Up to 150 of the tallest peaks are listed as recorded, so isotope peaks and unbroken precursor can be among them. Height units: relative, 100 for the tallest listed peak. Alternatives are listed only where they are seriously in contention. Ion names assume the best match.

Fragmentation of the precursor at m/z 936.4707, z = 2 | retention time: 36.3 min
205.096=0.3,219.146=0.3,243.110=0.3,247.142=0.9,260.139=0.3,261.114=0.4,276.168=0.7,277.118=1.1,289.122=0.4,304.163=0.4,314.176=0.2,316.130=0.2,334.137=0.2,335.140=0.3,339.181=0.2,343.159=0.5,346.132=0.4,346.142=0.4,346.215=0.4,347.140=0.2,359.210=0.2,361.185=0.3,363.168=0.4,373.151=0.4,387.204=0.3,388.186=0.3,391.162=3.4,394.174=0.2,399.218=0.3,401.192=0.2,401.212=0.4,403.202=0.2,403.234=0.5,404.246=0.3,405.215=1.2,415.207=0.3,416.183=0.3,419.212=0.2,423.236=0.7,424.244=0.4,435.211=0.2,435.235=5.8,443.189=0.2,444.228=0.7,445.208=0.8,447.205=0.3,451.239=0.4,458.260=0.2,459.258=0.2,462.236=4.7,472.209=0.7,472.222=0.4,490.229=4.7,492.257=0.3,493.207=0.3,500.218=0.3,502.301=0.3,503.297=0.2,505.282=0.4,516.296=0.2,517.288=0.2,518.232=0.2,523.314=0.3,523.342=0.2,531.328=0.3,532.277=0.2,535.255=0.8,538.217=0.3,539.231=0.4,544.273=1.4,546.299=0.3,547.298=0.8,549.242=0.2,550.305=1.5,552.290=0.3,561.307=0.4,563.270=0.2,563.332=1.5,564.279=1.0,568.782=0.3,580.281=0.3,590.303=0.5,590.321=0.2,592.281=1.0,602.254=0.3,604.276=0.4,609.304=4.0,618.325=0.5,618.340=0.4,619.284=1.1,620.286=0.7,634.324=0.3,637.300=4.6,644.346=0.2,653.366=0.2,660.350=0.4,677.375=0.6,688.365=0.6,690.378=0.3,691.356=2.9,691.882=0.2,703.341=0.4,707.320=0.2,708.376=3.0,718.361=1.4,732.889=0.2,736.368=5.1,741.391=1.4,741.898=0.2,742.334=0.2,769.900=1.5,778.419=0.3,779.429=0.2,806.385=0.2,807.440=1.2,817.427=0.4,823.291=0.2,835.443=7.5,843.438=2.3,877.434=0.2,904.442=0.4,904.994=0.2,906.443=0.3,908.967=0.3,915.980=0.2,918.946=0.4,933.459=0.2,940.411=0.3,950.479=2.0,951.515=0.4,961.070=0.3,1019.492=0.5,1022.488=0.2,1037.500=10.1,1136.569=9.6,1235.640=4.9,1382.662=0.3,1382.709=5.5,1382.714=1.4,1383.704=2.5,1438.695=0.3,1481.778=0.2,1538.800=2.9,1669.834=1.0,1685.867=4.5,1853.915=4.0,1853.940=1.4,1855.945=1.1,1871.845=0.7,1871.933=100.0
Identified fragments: 435.235 y3 +PYR | 563.332 y4 +K | 677.375 y5 +N | 778.419 y6 +T | 950.479 y8 +DG | 1136.569 y10 +VS | 1235.640 y11 +V | 618.325 y11^2 | 1382.709 y12 +F | 1481.778 y13 +V | 741.391 y13^2 | 1538.800 y14 +G | 769.900 y14^2 | 1685.867 y15 +F | 843.438 y15^2 | 334.137 b3 +GEF | 391.162 b4 +G | 490.229 b5 +V | 637.300 b6 +F | 736.368 b7 +V | 835.443 b8 +V | 1037.500 b10 +SD | 546.299 y4-NH3 | 660.350 y5-NH3 | 316.130 b3-H2O | 373.151 b4-H2O | 472.222 b5-H2O | 619.284 b6-H2O | 718.361 b7-H2O | 817.427 b8-H2O | 1019.492 b10-H2O | 363.168 a4 | 462.236 a5 | 609.304 a6 | 708.376 a7 | 807.440 a8 | 1871.933 precursor | 346.215 internal VFV | 401.212 internal GTNK | 403.234 internal GVFV | 620.286 b6-H2O M+1 | 741.898 y13^2 M+1 | 1383.704 y12 M+1
Suggested sequence: GEFGVFVVSDGTNKPYR (confidence 0.99)
Calculated monoisotopic mass: 1870.9214 Da
Error: +2.9 ppm
Intensity explained: 80%
Bonds covered: 13 of 16
Organism: Caulobacter vibrioides
Order not shown by the fragments: G1-E2, P15-R17

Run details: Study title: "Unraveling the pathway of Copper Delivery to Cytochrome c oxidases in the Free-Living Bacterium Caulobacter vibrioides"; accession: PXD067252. The material is from Caulobacter vibrioides NA1000. Sample details: strain: NA1000; material: whole cells. Enzymatic digestion was performed using trypsin. The mass spectrometer used for acquisition was timsTOF Pro.